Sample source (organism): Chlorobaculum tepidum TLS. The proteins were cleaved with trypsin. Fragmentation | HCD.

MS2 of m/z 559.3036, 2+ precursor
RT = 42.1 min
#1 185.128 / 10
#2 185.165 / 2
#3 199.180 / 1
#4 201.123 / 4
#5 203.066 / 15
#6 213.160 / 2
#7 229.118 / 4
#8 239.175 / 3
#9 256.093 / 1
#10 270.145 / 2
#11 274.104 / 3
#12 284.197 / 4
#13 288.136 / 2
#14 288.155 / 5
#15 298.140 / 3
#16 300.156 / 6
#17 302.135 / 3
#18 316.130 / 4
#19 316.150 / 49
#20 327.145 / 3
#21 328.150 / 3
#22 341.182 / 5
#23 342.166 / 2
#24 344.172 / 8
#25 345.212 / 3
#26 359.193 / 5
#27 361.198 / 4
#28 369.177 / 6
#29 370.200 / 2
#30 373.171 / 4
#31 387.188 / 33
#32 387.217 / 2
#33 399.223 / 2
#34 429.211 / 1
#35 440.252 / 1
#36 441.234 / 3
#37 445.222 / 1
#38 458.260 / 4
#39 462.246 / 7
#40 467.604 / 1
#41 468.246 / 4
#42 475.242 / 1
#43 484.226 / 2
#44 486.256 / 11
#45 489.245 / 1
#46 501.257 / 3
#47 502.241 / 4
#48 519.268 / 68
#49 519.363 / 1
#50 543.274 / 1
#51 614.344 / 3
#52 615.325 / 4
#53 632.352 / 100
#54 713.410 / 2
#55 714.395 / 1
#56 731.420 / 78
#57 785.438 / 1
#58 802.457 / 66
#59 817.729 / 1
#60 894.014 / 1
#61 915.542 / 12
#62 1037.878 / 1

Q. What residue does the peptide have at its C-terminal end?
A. Arginine, R.

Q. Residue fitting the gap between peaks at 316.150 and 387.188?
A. The observed gap, 71.038, agrees with the residue mass of alanine (A), 71.037.

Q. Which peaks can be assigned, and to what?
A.
* 361.198 = y2
* 462.246 = y3
* 519.268 = y4
* 632.352 = y5
* 731.420 = y6
* 802.457 = y7
* 915.542 = y8
* 203.066 = b2
* 316.150 = b3
* 387.188 = b4
* 486.256 = b5
* 344.172 = y2-NH3
* 445.222 = y3-NH3
* 501.257 = y4-H2O
* 502.241 = y4-NH3
* 614.344 = y5-H2O
* 615.325 = y5-NH3
* 713.410 = y6-H2O
* 714.395 = y6-NH3
* 785.438 = y7-NH3
* 298.140 = b3-H2O
* 369.177 = b4-H2O
* 468.246 = b5-H2O
* 288.155 = a3
* 359.193 = a4
* 458.260 = a5
* 185.128 = int. LA
* 185.165 = int. VI-CO
* 201.123 = int. DL-CO
* 213.160 = int. VI
* 229.118 = int. DL
* 284.197 = int. LAV
* 288.136 = int. TW
* 300.156 = int. DLA
* 399.223 = int. DLAV

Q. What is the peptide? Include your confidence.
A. SDLAVIGTWR, probability 99%